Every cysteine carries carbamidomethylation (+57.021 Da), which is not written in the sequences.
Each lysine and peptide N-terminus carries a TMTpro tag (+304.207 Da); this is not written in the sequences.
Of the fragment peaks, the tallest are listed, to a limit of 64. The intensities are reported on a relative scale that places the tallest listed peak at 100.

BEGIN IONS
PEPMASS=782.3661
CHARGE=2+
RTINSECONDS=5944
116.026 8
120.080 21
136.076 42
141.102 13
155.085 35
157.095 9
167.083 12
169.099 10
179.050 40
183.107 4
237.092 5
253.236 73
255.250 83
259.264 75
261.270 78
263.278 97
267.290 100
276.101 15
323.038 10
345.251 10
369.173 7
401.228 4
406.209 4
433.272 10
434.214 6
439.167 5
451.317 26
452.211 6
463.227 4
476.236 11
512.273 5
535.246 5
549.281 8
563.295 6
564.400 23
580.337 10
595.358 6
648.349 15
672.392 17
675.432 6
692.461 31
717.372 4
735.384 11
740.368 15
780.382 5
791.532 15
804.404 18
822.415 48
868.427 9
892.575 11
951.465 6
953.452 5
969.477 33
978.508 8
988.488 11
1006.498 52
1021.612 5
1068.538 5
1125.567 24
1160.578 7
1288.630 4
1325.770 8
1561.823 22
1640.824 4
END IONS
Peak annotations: imm(F) 120.080; imm(Y) 136.076; y1 179.050; y2 276.101; b1 433.272; y3 439.167; b2 580.337; b3 740.368; b4 868.427; b5-H2O 951.465; b5 969.477; b6 1068.538; b7 1125.567; b8 1288.630
Interpretation: QFCQTVGYPC
Probability correct: 0.99
Next best: none close
Modified residues: only the fixed ones
Chemical formula: C62[13C]7H103N15[15N]2O20S2
Precursor error: -0.4 ppm
Explained intensity: 19%
Bond coverage: 9 of 9
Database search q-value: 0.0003
Observed mass: 1562.718 Da

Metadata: Derived from Cricetulus griseus. Sample details: run type: fraction series; strain: CHO-K1 GS; material: cells; extract: tryptic peptides, high pH reversed-phase fraction; fraction: fraction 2. Digested with trypsin. The spectra were recorded on timsTOF Pro.